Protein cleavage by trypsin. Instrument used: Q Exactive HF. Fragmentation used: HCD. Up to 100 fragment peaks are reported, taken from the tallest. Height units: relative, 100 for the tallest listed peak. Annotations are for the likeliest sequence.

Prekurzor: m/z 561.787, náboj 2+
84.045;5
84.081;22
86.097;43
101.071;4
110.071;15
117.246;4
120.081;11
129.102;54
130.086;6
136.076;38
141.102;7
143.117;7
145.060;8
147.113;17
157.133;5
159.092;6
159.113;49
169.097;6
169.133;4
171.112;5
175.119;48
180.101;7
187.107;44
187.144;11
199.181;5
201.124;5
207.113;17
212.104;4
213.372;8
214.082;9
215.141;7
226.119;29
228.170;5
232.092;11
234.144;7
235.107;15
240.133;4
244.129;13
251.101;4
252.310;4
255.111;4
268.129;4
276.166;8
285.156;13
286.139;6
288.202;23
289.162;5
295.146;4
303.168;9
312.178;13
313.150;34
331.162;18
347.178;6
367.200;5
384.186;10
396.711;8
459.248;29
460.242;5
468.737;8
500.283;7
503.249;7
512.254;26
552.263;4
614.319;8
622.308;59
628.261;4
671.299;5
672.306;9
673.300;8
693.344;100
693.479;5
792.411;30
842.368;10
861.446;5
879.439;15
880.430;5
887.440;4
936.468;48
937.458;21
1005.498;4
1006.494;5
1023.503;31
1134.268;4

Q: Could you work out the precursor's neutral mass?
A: The value is 1121.559 Da, the product of (m/z − 1.00728) and 2.

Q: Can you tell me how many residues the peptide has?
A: Peptide length = 10 residues.

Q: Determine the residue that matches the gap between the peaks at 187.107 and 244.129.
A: Gap: 57.022 | Match: glycine (G) | Residue mass: 57.021

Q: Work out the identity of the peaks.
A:
- 110.071: imm(H)
- 120.081: imm(F)
- 136.076: imm(Y)
- 143.117: internal-VA-CO
- 145.060: internal-SG
- 159.113: a2
- 169.097: b2-H2O
- 171.112: internal-VA
- 175.119: y1
- 187.107: b2
- 207.113: internal-AY-CO
- 214.082: internal-SGS-H2O
- 226.119: b3-H2O
- 232.092: internal-SGS
- 235.107: internal-AY
- 244.129: b3
- 295.146: y2-NH3
- 303.168: a4
- 312.178: y2
- 313.150: b4-H2O
- 331.162: b4
- 347.178: y5 2+
- 396.711: y6 2+
- 459.248: y3
- 468.737: y8 2+
- 503.249: y9-H2O 2+
- 512.254: y9 2+
- 622.308: y4
- 693.344: y5
- 792.411: y6
- 861.446: y7-H2O
- 879.439: y7
- 936.468: y8
- 1005.498: y9-H2O
- 1023.503: y9

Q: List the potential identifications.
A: VSGSVAYFHR
Certainty: firm, 99%

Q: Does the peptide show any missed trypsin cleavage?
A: None were missed.

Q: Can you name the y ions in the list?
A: y1, y2, y3, y4, y5, y6, y7, y8 and y9.

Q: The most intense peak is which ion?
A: That's y5 at m/z 693.344, in other words the last 5 residues (AYFHR), charge 1+.

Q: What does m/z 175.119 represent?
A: m/z 175.119, ion y1, the last residue (R), charge 1+.